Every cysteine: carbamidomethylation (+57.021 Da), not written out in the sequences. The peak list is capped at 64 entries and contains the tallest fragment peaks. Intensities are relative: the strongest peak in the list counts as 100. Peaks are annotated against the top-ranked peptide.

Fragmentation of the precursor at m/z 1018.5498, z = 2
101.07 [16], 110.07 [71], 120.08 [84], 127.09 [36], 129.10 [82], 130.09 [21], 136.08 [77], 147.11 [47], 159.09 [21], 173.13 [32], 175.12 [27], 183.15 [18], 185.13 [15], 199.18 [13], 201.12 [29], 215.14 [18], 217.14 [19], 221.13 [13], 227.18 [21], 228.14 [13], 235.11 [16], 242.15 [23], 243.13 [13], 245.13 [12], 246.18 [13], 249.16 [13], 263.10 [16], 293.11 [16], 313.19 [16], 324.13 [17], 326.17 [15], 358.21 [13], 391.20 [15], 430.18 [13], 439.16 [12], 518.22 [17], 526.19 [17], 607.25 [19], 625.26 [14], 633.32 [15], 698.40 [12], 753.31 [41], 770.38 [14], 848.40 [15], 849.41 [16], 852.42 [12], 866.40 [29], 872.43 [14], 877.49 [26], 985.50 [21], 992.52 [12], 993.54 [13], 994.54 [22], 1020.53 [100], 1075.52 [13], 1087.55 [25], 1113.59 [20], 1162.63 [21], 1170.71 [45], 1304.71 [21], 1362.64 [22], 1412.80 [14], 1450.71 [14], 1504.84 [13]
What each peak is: 147.11 (y1); 1170.71 (y10); 324.13 (b3); 439.16 (b4); 526.19 (b5); 625.26 (b6); 753.31 (b7); 866.40 (b8); 129.10 (y1-18); 130.09 (y1-17); 607.25 (b6-18); 848.40 (b8-18); 101.07 (imm(Q)); 110.07 (imm(H)); 849.41 (b8-18 13C)
First choice: EGHDSVQIPMILQITNIK - 0.90
Modifications: none
Formula: C89H150N24O28S
Backbone bonds with an ion: 7 of 17
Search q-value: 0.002
Neutral mass: 2035.085 Da

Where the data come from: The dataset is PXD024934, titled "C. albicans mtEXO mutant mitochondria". Material from Candida albicans was analysed. Sample details: material: isolated mitochondria; extract: FASP trypsin digest. Proteins were proteolysed with trypsin. Setup: LTQ Orbitrap Elite, HCD.